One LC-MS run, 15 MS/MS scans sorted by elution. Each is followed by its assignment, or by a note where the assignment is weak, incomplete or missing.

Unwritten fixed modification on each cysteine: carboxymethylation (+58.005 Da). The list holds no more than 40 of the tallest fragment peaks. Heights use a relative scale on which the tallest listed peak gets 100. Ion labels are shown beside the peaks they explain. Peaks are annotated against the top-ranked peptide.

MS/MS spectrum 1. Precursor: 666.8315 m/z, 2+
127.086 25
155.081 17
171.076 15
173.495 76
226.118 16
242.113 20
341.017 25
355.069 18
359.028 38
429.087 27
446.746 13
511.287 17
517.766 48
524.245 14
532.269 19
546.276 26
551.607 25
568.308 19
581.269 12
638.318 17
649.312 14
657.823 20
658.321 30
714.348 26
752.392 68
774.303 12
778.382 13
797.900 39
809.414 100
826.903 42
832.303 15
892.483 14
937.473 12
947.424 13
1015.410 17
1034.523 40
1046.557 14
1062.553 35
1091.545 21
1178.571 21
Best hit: unidentified

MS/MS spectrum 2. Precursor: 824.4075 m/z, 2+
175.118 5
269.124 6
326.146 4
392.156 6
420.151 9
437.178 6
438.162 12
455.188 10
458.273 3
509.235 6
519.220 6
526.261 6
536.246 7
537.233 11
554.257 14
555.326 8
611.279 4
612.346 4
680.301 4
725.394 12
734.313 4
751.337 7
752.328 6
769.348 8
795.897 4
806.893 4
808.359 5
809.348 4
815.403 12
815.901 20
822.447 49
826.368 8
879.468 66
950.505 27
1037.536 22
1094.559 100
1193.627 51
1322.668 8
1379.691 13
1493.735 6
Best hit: no reliable match

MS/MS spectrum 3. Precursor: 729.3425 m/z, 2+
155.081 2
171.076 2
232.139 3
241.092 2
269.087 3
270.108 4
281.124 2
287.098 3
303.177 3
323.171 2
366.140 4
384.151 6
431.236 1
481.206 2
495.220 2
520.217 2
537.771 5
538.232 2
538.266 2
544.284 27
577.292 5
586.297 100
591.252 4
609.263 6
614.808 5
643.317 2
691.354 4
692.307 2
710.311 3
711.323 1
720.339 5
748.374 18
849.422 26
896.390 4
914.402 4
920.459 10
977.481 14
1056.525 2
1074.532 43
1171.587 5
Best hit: unknown

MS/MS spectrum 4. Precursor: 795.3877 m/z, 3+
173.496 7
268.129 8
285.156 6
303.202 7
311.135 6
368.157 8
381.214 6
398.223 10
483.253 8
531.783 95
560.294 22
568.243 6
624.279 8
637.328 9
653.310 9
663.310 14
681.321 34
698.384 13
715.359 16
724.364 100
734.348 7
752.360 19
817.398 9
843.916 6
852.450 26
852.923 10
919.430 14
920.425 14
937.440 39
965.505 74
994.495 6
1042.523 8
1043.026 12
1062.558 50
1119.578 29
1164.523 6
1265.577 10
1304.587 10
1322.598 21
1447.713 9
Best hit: unidentified

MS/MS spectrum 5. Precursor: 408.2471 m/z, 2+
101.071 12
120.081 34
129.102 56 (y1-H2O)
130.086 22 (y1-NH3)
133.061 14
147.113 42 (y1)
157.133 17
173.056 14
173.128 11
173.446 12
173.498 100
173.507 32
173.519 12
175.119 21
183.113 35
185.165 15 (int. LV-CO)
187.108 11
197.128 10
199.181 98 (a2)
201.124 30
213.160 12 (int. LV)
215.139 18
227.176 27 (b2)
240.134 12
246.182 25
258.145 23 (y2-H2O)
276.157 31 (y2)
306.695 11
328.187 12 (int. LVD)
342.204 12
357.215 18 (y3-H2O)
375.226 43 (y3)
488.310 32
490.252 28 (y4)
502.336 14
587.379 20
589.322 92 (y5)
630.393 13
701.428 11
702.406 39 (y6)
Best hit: ILVDVEK
Assignment confidence: fairly high, 95%
Other contenders: -

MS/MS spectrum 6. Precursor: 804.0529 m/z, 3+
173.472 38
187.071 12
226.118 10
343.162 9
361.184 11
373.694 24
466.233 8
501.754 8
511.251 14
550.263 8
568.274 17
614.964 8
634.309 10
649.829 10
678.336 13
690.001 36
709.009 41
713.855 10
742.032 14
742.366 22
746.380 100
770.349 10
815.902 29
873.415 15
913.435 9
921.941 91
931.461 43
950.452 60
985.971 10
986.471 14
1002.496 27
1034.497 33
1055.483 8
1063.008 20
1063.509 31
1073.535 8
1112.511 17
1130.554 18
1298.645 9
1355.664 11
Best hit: unassigned

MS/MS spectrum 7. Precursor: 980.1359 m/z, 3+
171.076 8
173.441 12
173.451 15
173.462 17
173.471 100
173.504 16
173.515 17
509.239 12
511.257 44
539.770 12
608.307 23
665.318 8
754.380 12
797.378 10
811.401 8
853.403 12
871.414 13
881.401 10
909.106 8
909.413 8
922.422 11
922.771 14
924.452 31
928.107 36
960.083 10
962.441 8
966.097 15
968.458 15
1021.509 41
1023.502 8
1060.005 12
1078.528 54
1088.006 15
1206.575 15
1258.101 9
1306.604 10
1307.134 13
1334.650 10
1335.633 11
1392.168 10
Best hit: no reliable match

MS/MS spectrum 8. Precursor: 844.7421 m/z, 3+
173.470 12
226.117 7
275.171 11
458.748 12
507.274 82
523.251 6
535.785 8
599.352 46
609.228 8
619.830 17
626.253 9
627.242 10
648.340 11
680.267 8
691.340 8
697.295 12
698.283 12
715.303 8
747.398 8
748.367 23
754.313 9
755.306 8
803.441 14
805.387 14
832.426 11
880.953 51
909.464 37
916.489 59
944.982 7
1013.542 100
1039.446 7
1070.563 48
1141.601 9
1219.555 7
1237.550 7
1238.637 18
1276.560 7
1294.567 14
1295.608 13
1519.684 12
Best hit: none found

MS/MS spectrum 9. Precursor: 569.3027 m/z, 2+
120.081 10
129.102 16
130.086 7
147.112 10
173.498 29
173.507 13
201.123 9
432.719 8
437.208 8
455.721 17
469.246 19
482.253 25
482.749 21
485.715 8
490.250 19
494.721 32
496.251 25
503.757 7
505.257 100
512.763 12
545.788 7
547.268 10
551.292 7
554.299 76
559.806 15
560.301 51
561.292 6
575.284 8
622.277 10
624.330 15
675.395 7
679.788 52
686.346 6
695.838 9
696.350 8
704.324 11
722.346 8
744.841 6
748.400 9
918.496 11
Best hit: none found

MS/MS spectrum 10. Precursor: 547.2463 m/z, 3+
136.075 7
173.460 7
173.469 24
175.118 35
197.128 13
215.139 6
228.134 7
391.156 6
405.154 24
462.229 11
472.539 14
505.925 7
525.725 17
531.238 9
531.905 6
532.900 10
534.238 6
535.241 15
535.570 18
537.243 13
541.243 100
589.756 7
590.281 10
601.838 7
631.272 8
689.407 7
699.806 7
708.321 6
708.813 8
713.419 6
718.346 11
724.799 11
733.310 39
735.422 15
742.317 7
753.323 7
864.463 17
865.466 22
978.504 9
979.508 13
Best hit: not identified

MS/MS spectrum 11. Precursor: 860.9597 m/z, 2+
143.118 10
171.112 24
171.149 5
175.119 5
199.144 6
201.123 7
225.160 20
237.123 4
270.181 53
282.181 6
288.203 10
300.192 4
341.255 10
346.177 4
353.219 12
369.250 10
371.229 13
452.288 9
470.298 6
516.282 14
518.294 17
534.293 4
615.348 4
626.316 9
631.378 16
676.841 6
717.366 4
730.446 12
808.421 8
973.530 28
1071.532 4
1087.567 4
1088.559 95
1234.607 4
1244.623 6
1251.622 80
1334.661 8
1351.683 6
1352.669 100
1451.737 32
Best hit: unknown

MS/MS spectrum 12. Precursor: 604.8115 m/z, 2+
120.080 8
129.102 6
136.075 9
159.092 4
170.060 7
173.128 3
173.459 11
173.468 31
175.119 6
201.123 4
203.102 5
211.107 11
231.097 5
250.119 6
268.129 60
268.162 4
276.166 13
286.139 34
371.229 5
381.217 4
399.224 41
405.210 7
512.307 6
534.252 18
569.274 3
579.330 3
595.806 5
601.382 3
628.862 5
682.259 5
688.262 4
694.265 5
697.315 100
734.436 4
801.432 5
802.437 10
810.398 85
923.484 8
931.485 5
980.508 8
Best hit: no reliable match

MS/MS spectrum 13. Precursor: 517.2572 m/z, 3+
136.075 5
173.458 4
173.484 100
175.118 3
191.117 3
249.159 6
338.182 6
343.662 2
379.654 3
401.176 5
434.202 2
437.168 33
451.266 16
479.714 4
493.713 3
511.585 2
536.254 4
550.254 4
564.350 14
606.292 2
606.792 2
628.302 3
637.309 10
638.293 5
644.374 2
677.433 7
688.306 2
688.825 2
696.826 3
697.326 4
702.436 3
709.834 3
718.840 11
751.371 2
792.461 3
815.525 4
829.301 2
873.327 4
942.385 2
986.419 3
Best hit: no reliable match

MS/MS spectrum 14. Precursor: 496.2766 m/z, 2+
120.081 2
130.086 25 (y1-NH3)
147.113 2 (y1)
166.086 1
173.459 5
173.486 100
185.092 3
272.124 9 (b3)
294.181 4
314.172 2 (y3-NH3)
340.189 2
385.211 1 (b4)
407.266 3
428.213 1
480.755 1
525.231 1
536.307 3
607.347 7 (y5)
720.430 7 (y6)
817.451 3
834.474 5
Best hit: AEALLYPSK
Assignment confidence: medium, 70%
Other contenders: another sequence or form [very low, 30%]

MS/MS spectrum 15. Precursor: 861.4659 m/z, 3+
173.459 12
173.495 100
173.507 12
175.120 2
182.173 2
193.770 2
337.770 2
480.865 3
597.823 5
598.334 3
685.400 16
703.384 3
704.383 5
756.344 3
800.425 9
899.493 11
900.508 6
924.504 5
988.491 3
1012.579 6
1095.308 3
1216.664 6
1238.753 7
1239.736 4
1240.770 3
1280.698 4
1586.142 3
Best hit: unassigned

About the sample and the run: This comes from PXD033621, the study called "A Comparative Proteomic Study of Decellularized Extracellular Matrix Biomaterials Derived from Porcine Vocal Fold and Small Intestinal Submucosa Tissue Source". The sample material stems from Sus scrofa. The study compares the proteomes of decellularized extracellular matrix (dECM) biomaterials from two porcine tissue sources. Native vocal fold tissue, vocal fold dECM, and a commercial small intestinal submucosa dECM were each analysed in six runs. Sample details: material: vocal fold; treatment: decellularized. The sample was digested using trypsin. Spectrometer: Orbitrap Fusion.